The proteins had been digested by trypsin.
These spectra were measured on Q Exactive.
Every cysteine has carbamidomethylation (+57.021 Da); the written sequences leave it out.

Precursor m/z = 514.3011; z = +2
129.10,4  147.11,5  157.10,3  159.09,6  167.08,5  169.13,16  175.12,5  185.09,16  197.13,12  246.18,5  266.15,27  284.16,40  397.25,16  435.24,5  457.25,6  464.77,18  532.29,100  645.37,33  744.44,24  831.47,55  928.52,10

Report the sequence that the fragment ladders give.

The precursor ion (m/z 514.3011, charge 2+) has a neutral mass of 1026.588 Da.

y series, C-terminal end first, starting from the mass of water plus a proton (19.018):
y1 175.12: +156.10 = R
y3 435.24: +260.12 = possibly L/I + M(+15.99), or P + Y
y4 532.29: +97.05 = P
y5 645.37: +113.08 = L/I
y6 744.44: +99.07 = V
y7 831.47: +87.03 = S
y8 928.52: +97.05 = P
Between the last y ion and the whole peptide (MH+): 99.07 = V

b ions: N-terminus first, starting mass one proton (1.007):
b2 197.13: +196.12 = possibly P + V
b3 284.16: +87.03 = S

These steps get as far as VPSVLP<260.12>R, leaving the gaps open. Any L could be I.

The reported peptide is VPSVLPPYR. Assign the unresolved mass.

260.12: PY, 260.116 by calculation
Its calculated mass is 1026.586 Da, and the precursor gives 1026.588.

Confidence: 99%
Labelled peaks: internal PS-CO (157.10); internal PS-H2O (167.08); a2 (169.13); y1 (175.12); internal PS (185.09); b2 (197.13); b3-H2O (266.15); b3 (284.16); internal PSVL (397.25); y3 (435.24); y8++ (464.77); y4 (532.29); y5 (645.37); y6 (744.44); y7 (831.47); y8 (928.52)